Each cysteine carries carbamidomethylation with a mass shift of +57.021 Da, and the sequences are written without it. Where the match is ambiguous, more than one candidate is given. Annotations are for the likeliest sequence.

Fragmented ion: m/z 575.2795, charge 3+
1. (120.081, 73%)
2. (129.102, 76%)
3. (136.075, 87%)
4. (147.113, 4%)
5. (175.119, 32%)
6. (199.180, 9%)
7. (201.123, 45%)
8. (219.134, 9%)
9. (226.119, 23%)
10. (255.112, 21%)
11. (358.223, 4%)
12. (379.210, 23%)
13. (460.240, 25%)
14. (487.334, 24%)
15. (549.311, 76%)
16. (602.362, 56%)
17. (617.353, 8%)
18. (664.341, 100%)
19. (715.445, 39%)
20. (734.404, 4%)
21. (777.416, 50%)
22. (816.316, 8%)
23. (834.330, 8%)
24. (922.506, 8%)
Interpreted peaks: 120.081 is immonium F, 175.119 is y1, 379.210 is y3, 549.311 is y5, 664.341 is y6, 816.316 is b7-H2O, 834.330 is b7
Putative peptide: MNTEEQTLIDGLFGR
Confidence: 90%
Molecular formula: C73H118N20O26S; Theoretical neutral mass: 1722.8247 Da; Precursor error: -4.6 ppm; Bond coverage: 5 of 14; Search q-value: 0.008; From protein: DUF2076 domain-containing protein (PP_4770, Q88DQ3); Protein's organism: Pseudomonas putida; Observed mass: 1722.817 Da; Stretches of unproven order: M1-T7, G11-L12, F13-G14

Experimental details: The analysed material came from Pseudomonas putida KT2440. Sample details: strain: PaW85 (KT2440 isogenic); material: whole cells; genotype: truA deletion; medium: M9 glucose + casamino acids; time: mid-log phase. Digested with trypsin. What were the spectra measured on? LTQ Orbitrap XL.